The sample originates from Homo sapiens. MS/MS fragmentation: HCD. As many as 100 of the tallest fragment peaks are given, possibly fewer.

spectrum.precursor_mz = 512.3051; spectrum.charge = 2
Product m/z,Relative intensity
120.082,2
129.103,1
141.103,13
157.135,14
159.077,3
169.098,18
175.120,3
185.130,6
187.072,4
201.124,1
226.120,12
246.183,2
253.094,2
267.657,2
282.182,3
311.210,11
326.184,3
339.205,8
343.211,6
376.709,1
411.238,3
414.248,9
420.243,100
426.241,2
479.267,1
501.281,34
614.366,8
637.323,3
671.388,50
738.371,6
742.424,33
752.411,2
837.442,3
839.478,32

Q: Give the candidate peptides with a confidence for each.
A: ALPAGLSAPAR
Confidence in the match: 99%

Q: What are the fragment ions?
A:
141.103: int. PA-CO
157.135: a2
159.077: int. SA
169.098: int. PA
175.120: y1
185.130: b2
201.124: int. LS
226.120: int. PAG
282.182: b3
326.184: y3-NH3
339.205: int. LPAG
343.211: y3
411.238: y9-H2O 2+
414.248: y4
420.243: y9 2+
501.281: y5
614.366: y6
671.388: y7
742.424: y8
839.478: y9

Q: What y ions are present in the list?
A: y1, y3, y4, y5, y6, y7, y8 and y9.